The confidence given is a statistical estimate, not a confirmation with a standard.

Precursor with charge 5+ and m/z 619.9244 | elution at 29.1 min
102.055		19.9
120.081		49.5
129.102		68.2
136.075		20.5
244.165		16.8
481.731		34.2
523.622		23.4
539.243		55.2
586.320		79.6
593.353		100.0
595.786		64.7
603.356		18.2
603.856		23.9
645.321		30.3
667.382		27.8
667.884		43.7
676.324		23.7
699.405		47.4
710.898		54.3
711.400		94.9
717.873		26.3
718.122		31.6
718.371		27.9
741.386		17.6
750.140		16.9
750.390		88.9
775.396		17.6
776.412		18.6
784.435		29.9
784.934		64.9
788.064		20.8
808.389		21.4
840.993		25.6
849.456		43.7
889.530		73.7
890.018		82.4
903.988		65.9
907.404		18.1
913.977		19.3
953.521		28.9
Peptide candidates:
1) VQWPGRFERLETPPLVLDGAHNEHAAR: high, 90%
Mass error: +0.2 ppm
Explained intensity: 28%
Cleavages seen: 5 of 26
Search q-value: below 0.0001
Protein match: Dihydrofolate synthase/folylpolyglutamate synthase (Amuc_0918, B2UQL5)
Residues: 263-289
Protein's organism: Akkermansia muciniphila
Annotation: 750.390 is b12^2+; 903.988 is b15^2+; 595.786 is y11^2+; 539.243 is y10^2+; 120.081 is imm F; 481.731 is y9^2+; 645.321 is y12^2+; 953.521 is b16^2+; 102.055 is imm E; 741.386 is b12-H2O^2+

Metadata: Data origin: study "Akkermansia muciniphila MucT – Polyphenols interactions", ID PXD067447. Species: Akkermansia muciniphila ATCC BAA-835. Recorded for this sample: strain: MucT (ATCC BAA-835); material: cells; medium: basal medium; treatment: vehicle control; time: 12 h. Cleaved with trypsin. Fragmentation was carried out by HCD, with Orbitrap Exploris 480 as the instrument.